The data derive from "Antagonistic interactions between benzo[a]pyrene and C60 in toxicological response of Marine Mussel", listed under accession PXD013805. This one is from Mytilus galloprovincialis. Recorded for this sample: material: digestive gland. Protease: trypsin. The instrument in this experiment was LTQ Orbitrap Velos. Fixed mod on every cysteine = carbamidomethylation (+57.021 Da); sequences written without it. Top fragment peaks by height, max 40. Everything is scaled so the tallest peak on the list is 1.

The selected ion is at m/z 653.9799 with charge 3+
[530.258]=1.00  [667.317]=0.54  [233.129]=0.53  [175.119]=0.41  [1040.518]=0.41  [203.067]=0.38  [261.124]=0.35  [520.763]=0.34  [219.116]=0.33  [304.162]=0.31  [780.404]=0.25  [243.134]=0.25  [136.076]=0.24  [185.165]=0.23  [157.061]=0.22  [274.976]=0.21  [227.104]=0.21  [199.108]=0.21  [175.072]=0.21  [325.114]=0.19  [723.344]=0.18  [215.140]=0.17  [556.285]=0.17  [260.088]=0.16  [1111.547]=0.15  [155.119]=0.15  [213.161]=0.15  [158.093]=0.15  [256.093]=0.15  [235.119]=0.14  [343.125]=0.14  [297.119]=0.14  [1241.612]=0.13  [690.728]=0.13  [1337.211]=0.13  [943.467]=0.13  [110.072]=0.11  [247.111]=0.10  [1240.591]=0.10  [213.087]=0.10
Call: SDGTM(+15.99)VLEAPYLHPEER (0.99)
Modified residues: oxidation on M5
Elemental formula: C84H130N22O30S
Monoisotopic mass: 1958.9044 Da
Mass error: +6.9 ppm
Explained intensity: 82%
Measured neutral mass: 1958.918 Da
Peaks accounted for:
mz,ion
175.12,y1
304.16,y2
530.26,y4
667.32,y5
780.40,y6
943.47,y7
1040.52,y8
520.76,y8 2+
1111.55,y9
556.29,y9 2+
1240.59,y10
203.07,b2
260.09,b3
158.09,y1-NH3
343.13,b4-H2O
175.07,a2
185.17,int(VL-CO)
199.11,int(PE-CO)
213.16,int(VL)
215.14,int(LE-CO)
219.12,int(M(+15.99)V-CO)
227.10,int(PE)
233.13,int(PY-CO)
235.12,int(HP)
243.13,int(LE)
247.11,int(M(+15.99)V)
261.12,int(PY)
110.07,immonium H
136.08,immonium Y